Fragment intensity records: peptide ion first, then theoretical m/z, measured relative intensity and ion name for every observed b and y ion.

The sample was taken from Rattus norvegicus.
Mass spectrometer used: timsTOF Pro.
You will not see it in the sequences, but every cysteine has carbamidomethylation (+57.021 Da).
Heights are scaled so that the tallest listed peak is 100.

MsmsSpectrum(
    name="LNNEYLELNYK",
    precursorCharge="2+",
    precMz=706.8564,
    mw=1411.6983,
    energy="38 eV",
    MZ=np.array([1299.622, 1185.579, 1071.536, 942.493, 876.410, 779.430, 666.346, 634.283, 537.303, 471.220, 424.219, 342.177, 310.176, 228.134]),
    RelativeIntensity=np.array([7, 37, 41, 100, 40, 49, 93, 51, 61, 38, 74, 37, 40, 60]),
    assignment=["y10", "y9", "y8", "y7", "b7", "y6", "y5", "b5", "y4", "b4", "y3", "b3", "y2", "b2"]
)

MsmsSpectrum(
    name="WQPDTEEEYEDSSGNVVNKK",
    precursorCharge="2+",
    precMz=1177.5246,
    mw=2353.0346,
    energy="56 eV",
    MZ=np.array([1422.533, 1339.649, 1176.585, 1015.400, 932.516, 701.430, 527.225, 315.145]),
    RelativeIntensity=np.array([11, 27, 26, 42, 53, 48, 64, 100]),
    assignment=["b11", "y12", "y11", "b8", "y9", "y6", "b4", "b2"]
)

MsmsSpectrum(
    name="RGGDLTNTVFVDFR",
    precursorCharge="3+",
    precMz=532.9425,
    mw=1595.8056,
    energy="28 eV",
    MZ=np.array([997.510, 883.467, 815.401, 782.420, 714.353, 683.351, 600.310, 536.283, 499.262, 499.259, 437.214, 408.204, 386.178, 322.187]),
    RelativeIntensity=np.array([53, 54, 50, 61, 52, 88, 47, 100, 60, 81, 56, 69, 42, 52]),
    assignment=["y8", "y7", "b8", "y6", "b7", "y5", "b6", "y4", "b5", "y8++", "y3", "b8++", "b4", "y2"]
)

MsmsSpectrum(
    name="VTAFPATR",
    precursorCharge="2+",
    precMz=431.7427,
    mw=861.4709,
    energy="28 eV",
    MZ=np.array([763.410, 662.362, 591.325, 444.257, 419.229, 347.204, 272.160]),
    RelativeIntensity=np.array([30, 77, 23, 100, 17, 15, 11]),
    assignment=["y7", "y6", "y5", "y4", "b4", "y3", "b3"]
)

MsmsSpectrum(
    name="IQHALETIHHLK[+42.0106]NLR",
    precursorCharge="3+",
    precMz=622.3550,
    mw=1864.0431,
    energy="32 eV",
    MZ=np.array([1072.637, 1043.563, 959.553, 906.504, 822.494, 812.458, 793.420, 743.928, 708.410, 685.436, 651.867, 647.357, 572.352, 536.822, 522.285, 411.751, 379.209]),
    RelativeIntensity=np.array([43, 67, 20, 26, 41, 100, 91, 71, 74, 42, 39, 48, 36, 64, 80, 38, 55]),
    assignment=["y8", "b9", "y7", "b8", "y6", "y13++", "b7", "y12++", "y11++", "y5", "y10++", "b11++", "y4", "y8++", "b9++", "y6++", "b3"]
)

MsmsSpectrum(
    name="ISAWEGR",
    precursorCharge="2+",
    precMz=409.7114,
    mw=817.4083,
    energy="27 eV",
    MZ=np.array([618.299, 547.262, 361.183, 272.160, 232.140]),
    RelativeIntensity=np.array([100, 50, 23, 28, 37]),
    assignment=["y5", "y4", "y3", "b3", "y2"]
)